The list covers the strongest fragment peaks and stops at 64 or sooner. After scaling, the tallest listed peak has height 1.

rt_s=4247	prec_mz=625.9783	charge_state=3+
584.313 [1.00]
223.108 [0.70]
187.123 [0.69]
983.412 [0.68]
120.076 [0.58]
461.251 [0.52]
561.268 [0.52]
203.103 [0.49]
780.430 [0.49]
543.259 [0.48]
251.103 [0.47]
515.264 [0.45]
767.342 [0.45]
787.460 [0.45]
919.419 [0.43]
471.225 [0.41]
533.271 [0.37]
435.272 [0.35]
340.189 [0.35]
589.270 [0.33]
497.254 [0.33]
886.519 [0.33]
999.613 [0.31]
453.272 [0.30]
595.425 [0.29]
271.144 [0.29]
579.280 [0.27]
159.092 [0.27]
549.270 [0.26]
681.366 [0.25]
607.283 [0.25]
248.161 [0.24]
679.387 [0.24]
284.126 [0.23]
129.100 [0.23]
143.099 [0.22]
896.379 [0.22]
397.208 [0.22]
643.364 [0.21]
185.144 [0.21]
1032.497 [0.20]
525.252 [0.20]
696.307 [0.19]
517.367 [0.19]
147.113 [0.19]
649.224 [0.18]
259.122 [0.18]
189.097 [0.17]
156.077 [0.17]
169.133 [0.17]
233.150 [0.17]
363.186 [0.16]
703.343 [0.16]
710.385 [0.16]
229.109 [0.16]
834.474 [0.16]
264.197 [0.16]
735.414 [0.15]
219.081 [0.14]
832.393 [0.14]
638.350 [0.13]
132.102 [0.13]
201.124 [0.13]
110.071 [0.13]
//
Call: MPELIPVLSEAM[+15.9949]WDTK
Assignment confidence: tentative, 50%
Not ruled out: MPELIPVLSESMWDTK - doubtful, 25%; something unlisted - doubtful, 25%
Interpreted peaks (best match): 147.113 [y1], 159.092 [imm W], 248.161 [y2], 340.189 [internal PEL], 363.186 [y3], 453.272 [internal PELI], 471.225 [b4], 549.270 [y4], 584.313 [b5], 589.270 [y10-H2O 2+], 681.366 [b6], 696.307 [y5], 703.343 [y12 2+], 767.342 [y6], 780.430 [b7], 896.379 [y7], 919.419 [y8-CH4SO], 983.412 [y8], 1032.497 [y9-CH4SO]

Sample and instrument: Protease: trypsin.